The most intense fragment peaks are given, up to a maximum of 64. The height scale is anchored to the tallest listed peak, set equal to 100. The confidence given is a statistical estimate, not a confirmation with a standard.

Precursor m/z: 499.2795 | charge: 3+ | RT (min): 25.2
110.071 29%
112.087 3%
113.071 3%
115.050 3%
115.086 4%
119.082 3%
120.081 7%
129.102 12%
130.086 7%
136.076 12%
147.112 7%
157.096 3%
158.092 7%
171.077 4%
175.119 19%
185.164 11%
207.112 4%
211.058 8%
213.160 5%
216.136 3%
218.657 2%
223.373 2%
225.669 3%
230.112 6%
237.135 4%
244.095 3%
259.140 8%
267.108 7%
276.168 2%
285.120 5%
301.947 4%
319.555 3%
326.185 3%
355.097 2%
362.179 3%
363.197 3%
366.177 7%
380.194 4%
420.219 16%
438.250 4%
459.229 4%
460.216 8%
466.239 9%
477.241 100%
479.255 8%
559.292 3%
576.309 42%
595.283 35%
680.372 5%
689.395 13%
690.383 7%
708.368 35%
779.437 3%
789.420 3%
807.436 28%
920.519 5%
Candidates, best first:
1. TQVHEIVLVGGSTR, 99%
Modifications: none; Formula: C64H110N20O21; Backbone bonds with an ion: 11 of 13; Precursor neutral mass: 1494.817 Da; Residues whose order the peaks leave open: T1-Q2, V3-H4
Interpreted peaks: 110.071 (imm(H)), 112.087 (imm(R-NH3)), 115.050 (GG internal), 129.102 (VG-CO internal), 157.096 (VG internal), 158.092 (y(1)-NH3), 175.119 (y(1)), 185.164 (IV-CO internal), 213.160 (IV internal), 230.112 (b(2)), 237.135 (VH internal), 259.140 (y(2)-NH3), 267.108 (HE internal), 276.168 (y(2)), 363.197 (y(3)), 366.177 (VHE internal), 380.194 (HEI internal), 420.219 (y(4)), 459.229 (y(5)-H2O), 460.216 (y(5)-NH3), 466.239 (b(4)), 477.241 (y(5)), 576.309 (y(6)), 595.283 (b(5)), 680.372 (a(6)), 689.395 (y(7)), 708.368 (b(6)), 779.437 (a(7)), 789.420 (b(7)-H2O), 807.436 (b(7)), 920.519 (b(8))

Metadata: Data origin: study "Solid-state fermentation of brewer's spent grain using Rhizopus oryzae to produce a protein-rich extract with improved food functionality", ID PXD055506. Species in the dataset: Hordeum vulgare and Rhizopus arrhizus. Brewer's spent grain, a brewing side stream, was fermented in solid state with the edible fungus Rhizopus oryzae to make a protein-rich extract for food use. Proteomics characterised the protein composition of raw and fermented spent grain and of protein extracts made from fermented and non-fermented grain, including different fermentation times. Sample details: treatment: solid-state fermentation with Rhizopus oryzae. Proteins were digested with trypsin. The fragmentation method was HCD, and the measurements were made on Q Exactive HF.